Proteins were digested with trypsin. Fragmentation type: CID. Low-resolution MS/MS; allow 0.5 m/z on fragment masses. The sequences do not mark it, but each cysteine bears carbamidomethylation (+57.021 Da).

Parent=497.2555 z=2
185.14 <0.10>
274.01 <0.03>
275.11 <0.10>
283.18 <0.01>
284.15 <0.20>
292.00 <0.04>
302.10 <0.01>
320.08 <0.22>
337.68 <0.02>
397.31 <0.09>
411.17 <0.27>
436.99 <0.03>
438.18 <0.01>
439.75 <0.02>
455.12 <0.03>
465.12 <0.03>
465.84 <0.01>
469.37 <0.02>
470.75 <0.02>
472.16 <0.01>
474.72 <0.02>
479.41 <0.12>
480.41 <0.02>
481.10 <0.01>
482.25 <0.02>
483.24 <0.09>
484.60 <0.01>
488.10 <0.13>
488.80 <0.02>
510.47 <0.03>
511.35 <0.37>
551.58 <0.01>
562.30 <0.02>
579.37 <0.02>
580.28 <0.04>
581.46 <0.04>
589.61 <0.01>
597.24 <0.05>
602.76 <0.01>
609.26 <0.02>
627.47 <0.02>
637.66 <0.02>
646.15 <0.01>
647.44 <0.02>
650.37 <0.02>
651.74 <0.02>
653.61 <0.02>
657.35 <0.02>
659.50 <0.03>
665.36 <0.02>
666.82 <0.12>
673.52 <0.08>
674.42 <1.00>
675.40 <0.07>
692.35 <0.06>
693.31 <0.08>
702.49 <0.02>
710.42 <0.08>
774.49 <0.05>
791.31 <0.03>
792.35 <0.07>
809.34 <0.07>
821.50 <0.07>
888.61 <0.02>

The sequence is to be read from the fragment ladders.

Precursor record: m/z 497.2555 | charge 2+ | neutral mass 992.496 Da.

y series, read from the C-terminus, starting from water plus a proton (19.018):
y 185.14: +166.12 = an unresolved gap
y 284.15: +99.01 = V
y 397.31: +113.16 = L/I
y 511.35: +114.04 = N
y 674.42: +163.07 = Y
y 821.50: +147.08 = F
From the last y ion to the whole peptide (MH+): 172.00 = perhaps A + T, or D + G (order unknown)

Starting from a proton (1.007), the b series reads from the N-terminus:
b 320.08: +319.07 = perhaps R + Y (order unknown)
b 483.24: +163.16 = Y
b 597.24: +114.00 = N
b 710.42: +113.18 = L/I
b 809.34: +98.92 = V
How far from the last b ion to MH+ minus water? 166.15 = an unresolved gap

Reading, N- to C-terminus: <gap 172.00>FYNLV<gap 166.12> (unresolved stretches are given as masses). Read L as L or I.

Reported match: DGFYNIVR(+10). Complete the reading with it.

DG accounts for the 172.00 gap (calc. 172.048).
R(+10) accounts for the 166.12 gap (calc. 166.109).
The peptide's calculated mass is 992.495 Da.

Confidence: 0.99
Marked peaks:
| m/z | ion |
|---|---|
| 185.14 | y1 |
| 284.15 | y2 |
| 320.08 | b3 |
| 337.68 | y5^2 |
| 397.31 | y3 |
| 411.17 | y6^2 |
| 439.75 | y7^2 |
| 465.12 | b4-H2O |
| 483.24 | b4 |
| 488.10 | p-H2O^2 |
| 511.35 | y4 |
| 579.37 | b5-H2O |
| 580.28 | b5-NH3 |
| 597.24 | b5 |
| 674.42 | y5 |
| 675.40 | y5 13C |
| 692.35 | b6-H2O |
| 693.31 | b6-NH3 |
| 710.42 | b6 |
| 791.31 | b7-H2O |
| 792.35 | b7-NH3 |
| 809.34 | b7 |
| 821.50 | y6 |